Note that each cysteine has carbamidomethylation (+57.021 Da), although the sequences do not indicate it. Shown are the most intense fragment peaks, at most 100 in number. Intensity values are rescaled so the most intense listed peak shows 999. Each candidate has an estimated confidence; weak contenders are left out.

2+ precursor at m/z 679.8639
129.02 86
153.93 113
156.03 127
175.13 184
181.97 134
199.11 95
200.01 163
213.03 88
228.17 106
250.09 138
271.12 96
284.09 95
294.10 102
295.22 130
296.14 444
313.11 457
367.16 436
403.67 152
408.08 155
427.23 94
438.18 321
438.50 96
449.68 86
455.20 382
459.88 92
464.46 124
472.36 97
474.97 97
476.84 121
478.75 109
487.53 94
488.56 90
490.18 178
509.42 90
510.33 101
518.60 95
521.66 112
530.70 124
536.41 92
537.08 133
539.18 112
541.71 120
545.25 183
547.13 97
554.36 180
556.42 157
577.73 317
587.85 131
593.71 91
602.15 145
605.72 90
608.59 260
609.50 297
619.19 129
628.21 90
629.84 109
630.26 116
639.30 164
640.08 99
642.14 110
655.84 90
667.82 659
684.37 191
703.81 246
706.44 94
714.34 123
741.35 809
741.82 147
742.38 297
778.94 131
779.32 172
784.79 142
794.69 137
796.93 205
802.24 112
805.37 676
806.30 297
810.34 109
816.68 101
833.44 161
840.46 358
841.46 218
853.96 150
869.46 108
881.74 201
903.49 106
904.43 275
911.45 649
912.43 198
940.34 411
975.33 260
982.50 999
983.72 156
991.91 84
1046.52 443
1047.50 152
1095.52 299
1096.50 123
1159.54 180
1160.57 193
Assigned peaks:
y1 175.13
b2-H2O 181.97
b2 200.01
b3-H2O 295.22
b3-NH3 296.14
b3 313.11
b4-NH3 367.16
a5 427.23
b5-NH3 438.18
b5 455.20
y4-H2O 545.25
b6 554.36
y7 805.37
y7 isotope 806.30
y8 904.43
y10 1046.52
y10 isotope 1047.50
y11 1159.54
Best hit: QAIAAVGQGQIM[Oxidation]R (prob. 99%)
PTMs: oxidation on M12
Chemical formula: C56H99N19O18S
Matched intensity: 26%
Backbone bonds with an ion: 5 of 12
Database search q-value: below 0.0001
From protein: Glutamate 5-kinase (proB, Q114A6)
Residues: 71-83
Taxon: Trichodesmium erythraeum

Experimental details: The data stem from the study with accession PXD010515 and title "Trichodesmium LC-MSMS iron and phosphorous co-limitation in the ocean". The biological material was derived from Trichodesmium erythraeum IMS101. Conditions of this sample: strain: IMS101. Digest: trypsin. Acquired on Orbitrap Fusion. Fragment tolerance: 0.5 m/z.